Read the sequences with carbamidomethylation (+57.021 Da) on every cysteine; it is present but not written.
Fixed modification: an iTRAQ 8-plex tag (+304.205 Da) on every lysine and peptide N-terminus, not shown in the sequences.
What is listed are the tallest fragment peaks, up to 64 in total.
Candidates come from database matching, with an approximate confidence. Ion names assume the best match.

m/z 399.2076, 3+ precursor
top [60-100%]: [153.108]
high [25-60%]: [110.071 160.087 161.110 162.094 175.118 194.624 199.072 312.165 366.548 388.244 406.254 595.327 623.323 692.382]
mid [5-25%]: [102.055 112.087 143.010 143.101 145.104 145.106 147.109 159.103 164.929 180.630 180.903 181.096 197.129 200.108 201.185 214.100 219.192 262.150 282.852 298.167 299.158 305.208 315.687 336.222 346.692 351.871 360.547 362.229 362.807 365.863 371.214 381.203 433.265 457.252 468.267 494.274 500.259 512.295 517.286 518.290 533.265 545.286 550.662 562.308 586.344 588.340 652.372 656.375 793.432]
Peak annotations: 110.071 immonium H, 112.087 immonium R-NH3, 175.118 y1, 200.108 y3++, 262.150 y2, 298.167 y5-H3PO4++, 305.208 tag ion, 346.692 y6-H3PO4++, 366.548 precursor-H3PO4+++, 381.203 y3-H2O, 406.254 b1, 494.274 y4-H2O, 512.295 y4, 586.344 b3-H3PO4, 595.327 y5-H3PO4, 692.382 y6-H3PO4
Assignment: TPT(+79.97)IHSR
Confidence: almost certain
Formula: C41[13C]7H83N15[15N]O17P | Theoretical neutral mass: 1194.6065 Da | Cleavages seen: 5 of 6 | Measured neutral mass: 1194.601 Da | Order taken from the database: P2-T3

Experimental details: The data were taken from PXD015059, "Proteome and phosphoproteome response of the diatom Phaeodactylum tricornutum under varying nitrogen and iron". Source organism: Phaeodactylum tricornutum. Sample details: material: cells; fraction: fraction 2. Mass spectrometer used: LTQ Orbitrap Velos.